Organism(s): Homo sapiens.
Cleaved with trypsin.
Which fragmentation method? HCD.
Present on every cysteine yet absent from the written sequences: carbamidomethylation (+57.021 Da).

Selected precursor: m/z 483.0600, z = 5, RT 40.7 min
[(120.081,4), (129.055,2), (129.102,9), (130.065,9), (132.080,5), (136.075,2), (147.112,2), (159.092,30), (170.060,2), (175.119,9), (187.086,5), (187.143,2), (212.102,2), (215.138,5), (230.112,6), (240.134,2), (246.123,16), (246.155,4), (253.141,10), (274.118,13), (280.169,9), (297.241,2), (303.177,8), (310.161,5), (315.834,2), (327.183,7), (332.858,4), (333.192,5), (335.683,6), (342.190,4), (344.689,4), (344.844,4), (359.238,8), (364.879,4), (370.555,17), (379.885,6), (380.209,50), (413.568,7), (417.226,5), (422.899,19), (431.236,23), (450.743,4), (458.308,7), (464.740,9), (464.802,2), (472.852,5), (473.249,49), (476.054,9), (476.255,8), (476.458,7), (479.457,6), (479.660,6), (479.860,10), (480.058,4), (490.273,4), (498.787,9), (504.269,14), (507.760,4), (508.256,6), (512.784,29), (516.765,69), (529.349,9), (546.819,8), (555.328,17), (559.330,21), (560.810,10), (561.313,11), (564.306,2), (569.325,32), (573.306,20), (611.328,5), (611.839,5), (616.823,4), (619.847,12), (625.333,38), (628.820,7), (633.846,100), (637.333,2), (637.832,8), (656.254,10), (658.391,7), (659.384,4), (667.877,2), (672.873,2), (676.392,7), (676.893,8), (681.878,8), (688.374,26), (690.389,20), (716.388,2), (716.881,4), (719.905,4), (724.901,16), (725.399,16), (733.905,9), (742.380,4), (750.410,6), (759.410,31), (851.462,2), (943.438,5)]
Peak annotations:
175.119: y1
303.177: y2
431.236: y3
559.330: y4
280.169: y4²⁺
688.374: y5
344.689: y5²⁺
759.410: y6
380.209: y6²⁺
473.249: y7²⁺
315.834: y7³⁺
516.765: y8²⁺
344.844: y8³⁺
573.306: y9²⁺
637.832: y10²⁺
512.784: b7²⁺
342.190: b7³⁺
569.325: b8²⁺
379.885: b8³⁺
633.846: b9²⁺
422.899: b9³⁺
690.389: b10²⁺
733.905: b11²⁺
335.683: y5-H2O²⁺
742.380: y6-NH3
464.740: y7-NH3²⁺
507.760: y8-H2O²⁺
508.256: y8-NH3²⁺
564.306: y9-H2O²⁺
628.820: y10-H2O²⁺
504.269: b7-NH3²⁺
560.810: b8-NH3²⁺
625.333: b9-NH3²⁺
681.878: b10-NH3²⁺
724.901: b11-H2O²⁺
479.457: p-H2O⁵⁺
479.660: p-NH3⁵⁺
246.123: int SW-CO
274.118: int SW
417.226: int RPY
136.075: Imm-Y
159.092: Imm-W
479.860: p-NH3⁵⁺ isotope
480.058: p-NH3⁵⁺ 2nd isotope
561.313: b8-NH3²⁺ isotope
725.399: b11-H2O²⁺ isotope
Call: KRHWRPYLELSWAEKQQR
Confidence in the match: strong
Mods: none
Elemental formula: C110H167N35O27
Calculated monoisotopic mass: 2410.2771 Da
Bond coverage: 11 of 17
Protein: Protein HEXIM2 (HEXIM2, Q96MH2)
Protein positions: 99-116
Residues the ladder does not order: K1-Y7